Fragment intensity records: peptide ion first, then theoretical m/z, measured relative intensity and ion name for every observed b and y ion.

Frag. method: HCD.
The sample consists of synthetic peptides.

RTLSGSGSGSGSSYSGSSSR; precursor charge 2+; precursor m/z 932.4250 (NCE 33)
m/z 175.1190, abundance 100, ion y1
m/z 258.1561, abundance 19, ion b2
m/z 262.1510, abundance 18, ion y2
m/z 743.3318, abundance 31, ion y7
m/z 890.4326, abundance 27, ion b10
m/z 1034.4861, abundance 28, ion b12
m/z 1121.5182, abundance 18, ion b13
m/z 1205.5029, abundance 21, ion y13
m/z 1284.5815, abundance 31, ion b14
m/z 1349.5564, abundance 20, ion y15
m/z 1406.5779, abundance 26, ion y16
m/z 1707.7416, abundance 23, ion y19

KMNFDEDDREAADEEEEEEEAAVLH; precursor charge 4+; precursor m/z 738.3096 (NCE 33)
m/z 156.0768, abundance 100, ion y1
m/z 269.1608, abundance 36, ion y2
m/z 368.2292, abundance 14, ion y3
m/z 439.2664, abundance 19, ion y4
m/z 510.3035, abundance 17, ion y5
m/z 636.2810, abundance 3, ion b5
m/z 639.3461, abundance 14, ion y6
m/z 676.2828, abundance 6, ion b11^2
m/z 711.8013, abundance 9, ion b12^2
m/z 768.3887, abundance 11, ion y7
m/z 769.3148, abundance 32, ion b13^2
m/z 833.8361, abundance 25, ion b14^2
m/z 880.3505, abundance 7, ion b7
m/z 897.4312, abundance 8, ion y8
m/z 898.3574, abundance 25, ion b15^2
m/z 962.8787, abundance 21, ion b16^2
m/z 1026.4739, abundance 3, ion y9
m/z 1027.4000, abundance 11, ion b17^2
m/z 1091.9213, abundance 6, ion b18^2
m/z 1093.4539, abundance 3, ion y19^2

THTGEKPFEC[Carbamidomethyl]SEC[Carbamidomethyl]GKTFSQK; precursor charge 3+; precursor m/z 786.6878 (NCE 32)
m/z 147.1128, abundance 15, ion y1
m/z 239.1139, abundance 100, ion b2
m/z 340.1616, abundance 14, ion b3
m/z 362.2034, abundance 12, ion y3
m/z 730.8109, abundance 9, ion y12^2
m/z 795.4359, abundance 11, ion y7
m/z 852.8715, abundance 26, ion y14^2
m/z 916.9189, abundance 10, ion y15^2
m/z 955.4666, abundance 10, ion y8
m/z 1009.9509, abundance 25, ion y17^2
m/z 1060.4749, abundance 58, ion y18^2
m/z 1084.5092, abundance 13, ion y9
m/z 1171.5413, abundance 13, ion y10

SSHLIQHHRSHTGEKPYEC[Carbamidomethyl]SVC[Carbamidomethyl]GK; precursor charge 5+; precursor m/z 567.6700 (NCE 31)
m/z 147.1128, abundance 18, ion y1
m/z 175.0713, abundance 25, ion b2
m/z 204.1343, abundance 22, ion y2
m/z 312.1302, abundance 36, ion b3
m/z 364.1649, abundance 48, ion y3
m/z 425.2143, abundance 19, ion b4
m/z 440.8938, abundance 13, ion b11^3
m/z 463.2333, abundance 21, ion y4
m/z 550.2654, abundance 100, ion y5
m/z 579.2960, abundance 25, ion b15^3
m/z 632.2893, abundance 63, ion y16^3
m/z 677.9756, abundance 33, ion y17^3
m/z 707.3105, abundance 30, ion y12^2
m/z 709.0156, abundance 22, ion b18^3
m/z 710.2960, abundance 63, ion y6
m/z 723.6619, abundance 33, ion y18^3
m/z 804.3929, abundance 28, ion b14^2
m/z 824.3926, abundance 16, ion b21^3
m/z 839.3386, abundance 23, ion y7
m/z 1099.4547, abundance 19, ion y9

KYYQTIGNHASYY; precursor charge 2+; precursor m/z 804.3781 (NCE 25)
m/z 182.0812, abundance 4, ion y1
m/z 292.1656, abundance 18, ion b2
m/z 345.1445, abundance 19, ion y2
m/z 432.1765, abundance 4, ion y3
m/z 455.2289, abundance 10, ion b3
m/z 503.2137, abundance 6, ion y4
m/z 553.2749, abundance 49, ion b9^2
m/z 583.2875, abundance 5, ion b4
m/z 588.7935, abundance 63, ion b10^2
m/z 632.3094, abundance 100, ion b11^2
m/z 640.2725, abundance 11, ion y5
m/z 684.3351, abundance 8, ion b5
m/z 713.8411, abundance 64, ion b12^2
m/z 797.4192, abundance 20, ion b6
m/z 811.3369, abundance 31, ion y7
m/z 924.4210, abundance 13, ion y8
m/z 968.4836, abundance 15, ion b8
m/z 1025.4686, abundance 17, ion y9
m/z 1105.5425, abundance 12, ion b9
m/z 1153.5272, abundance 7, ion y10
m/z 1176.5796, abundance 16, ion b10
m/z 1316.5906, abundance 12, ion y11
m/z 1479.6539, abundance 11, ion y12

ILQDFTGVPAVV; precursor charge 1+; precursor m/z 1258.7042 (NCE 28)
m/z 217.1547, abundance 5, ion y2
m/z 227.1754, abundance 6, ion b2
m/z 355.2340, abundance 10, ion b3
m/z 385.2445, abundance 62, ion y4
m/z 470.2609, abundance 19, ion b4
m/z 484.3130, abundance 17, ion y5
m/z 617.3293, abundance 14, ion b5
m/z 642.3821, abundance 4, ion y7
m/z 718.3770, abundance 16, ion b6
m/z 775.3985, abundance 48, ion b7
m/z 874.4669, abundance 100, ion b8
m/z 971.5197, abundance 3, ion b9
m/z 1042.5568, abundance 13, ion b10
m/z 1141.6252, abundance 6, ion b11

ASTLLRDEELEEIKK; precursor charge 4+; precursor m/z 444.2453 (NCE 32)
m/z 147.1128, abundance 40, ion y1
m/z 159.0764, abundance 34, ion b2
m/z 194.6496, abundance 5, ion y3^2
m/z 259.1708, abundance 2, ion y4^2
m/z 275.2078, abundance 47, ion y2
m/z 323.6921, abundance 2, ion y5^2
m/z 380.2342, abundance 12, ion y6^2
m/z 388.2918, abundance 28, ion y3
m/z 430.2296, abundance 2, ion y10^3
m/z 443.7351, abundance 3, ion b8^2
m/z 444.7555, abundance 3, ion y7^2
m/z 467.9243, abundance 11, ion y11^3
m/z 505.6190, abundance 14, ion y12^3
m/z 517.3344, abundance 41, ion y4
m/z 539.3016, abundance 8, ion y13^3
m/z 644.8408, abundance 16, ion y10^2
m/z 646.3770, abundance 58, ion y5
m/z 701.3828, abundance 100, ion y11^2
m/z 750.3831, abundance 2, ion b13^2
m/z 757.9249, abundance 66, ion y12^2
m/z 759.4611, abundance 26, ion y6
m/z 808.4487, abundance 9, ion y13^2
m/z 888.5037, abundance 6, ion y7
m/z 1015.5055, abundance 13, ion b9
m/z 1017.5463, abundance 2, ion y8
m/z 1257.6321, abundance 2, ion b11

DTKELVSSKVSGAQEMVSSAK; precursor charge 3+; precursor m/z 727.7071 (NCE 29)
m/z 147.1128, abundance 100, ion y1
m/z 217.0819, abundance 28, ion b2
m/z 218.1499, abundance 10, ion y2
m/z 305.1819, abundance 17, ion y3
m/z 392.2140, abundance 41, ion y4
m/z 474.2195, abundance 32, ion b4
m/z 491.2824, abundance 19, ion y5
m/z 544.3033, abundance 13, ion b10^2
m/z 587.3035, abundance 32, ion b5
m/z 587.8193, abundance 13, ion b11^2
m/z 622.3229, abundance 25, ion y6
m/z 686.3719, abundance 32, ion b6
m/z 704.8586, abundance 18, ion y14^2
m/z 748.3747, abundance 44, ion y15^2
m/z 751.3655, abundance 33, ion y7
m/z 773.4039, abundance 14, ion b7
m/z 797.9089, abundance 55, ion y16^2
m/z 845.9194, abundance 14, ion b16^2
m/z 854.4509, abundance 51, ion y17^2
m/z 879.4241, abundance 28, ion y8
m/z 918.9722, abundance 64, ion y18^2
m/z 1007.4826, abundance 35, ion y10
m/z 1094.5146, abundance 97, ion y11
m/z 1193.5830, abundance 31, ion y12

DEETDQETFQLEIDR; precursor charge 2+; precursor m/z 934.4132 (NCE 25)
m/z 175.1190, abundance 19, ion y1
m/z 245.0768, abundance 62, ion b2
m/z 290.1459, abundance 47, ion y2
m/z 374.1194, abundance 47, ion b3
m/z 403.2299, abundance 59, ion y3
m/z 475.1671, abundance 27, ion b4
m/z 532.2725, abundance 76, ion y4
m/z 590.1940, abundance 19, ion b5
m/z 639.8199, abundance 7, ion y10^2
m/z 645.3566, abundance 67, ion y5
m/z 718.2526, abundance 18, ion b6
m/z 747.8572, abundance 12, ion y12^2
m/z 773.4152, abundance 66, ion y6
m/z 812.3785, abundance 8, ion y13^2
m/z 847.2952, abundance 32, ion b7
m/z 920.4836, abundance 75, ion y7
m/z 948.3429, abundance 14, ion b8
m/z 1021.5313, abundance 100, ion y8
m/z 1095.4113, abundance 9, ion b9
m/z 1150.5739, abundance 59, ion y9
m/z 1223.4698, abundance 6, ion b10
m/z 1278.6324, abundance 29, ion y10
m/z 1336.5540, abundance 5, ion b11
m/z 1393.6594, abundance 26, ion y11
m/z 1494.7070, abundance 11, ion y12

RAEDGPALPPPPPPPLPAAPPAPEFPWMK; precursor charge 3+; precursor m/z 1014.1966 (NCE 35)
m/z 147.1128, abundance 8, ion y1
m/z 278.1533, abundance 8, ion y2
m/z 349.1668, abundance 4, ion b7^2
m/z 357.1881, abundance 3, ion b3
m/z 405.7089, abundance 19, ion b8^2
m/z 454.2352, abundance 32, ion b9^2
m/z 467.7282, abundance 5, ion y7^2
m/z 472.2150, abundance 25, ion b4
m/z 502.7616, abundance 19, ion b10^2
m/z 529.2365, abundance 2, ion b5
m/z 551.2880, abundance 25, ion b11^2
m/z 561.2853, abundance 31, ion y4
m/z 599.8144, abundance 20, ion b12^2
m/z 600.2995, abundance 32, ion y10^2
m/z 648.3408, abundance 8, ion b13^2
m/z 697.3264, abundance 26, ion b7
m/z 708.3538, abundance 14, ion y5
m/z 719.8630, abundance 3, ion y13^2
m/z 810.4105, abundance 100, ion b8
m/z 873.4578, abundance 16, ion y16^2
m/z 907.4632, abundance 10, ion b9
m/z 921.9842, abundance 14, ion y17^2
m/z 934.4492, abundance 23, ion y7
m/z 970.5106, abundance 13, ion y18^2
m/z 1004.5160, abundance 11, ion b10
m/z 1019.0370, abundance 7, ion y19^2
m/z 1101.5687, abundance 12, ion b11
m/z 1102.5391, abundance 16, ion y9
m/z 1198.6215, abundance 12, ion b12
m/z 1199.5918, abundance 51, ion y10
m/z 1270.6289, abundance 7, ion y11
m/z 1295.6743, abundance 6, ion b13
m/z 1438.7188, abundance 20, ion y13
m/z 1602.8639, abundance 10, ion b16
m/z 1745.9083, abundance 5, ion y16
m/z 1842.9612, abundance 5, ion y17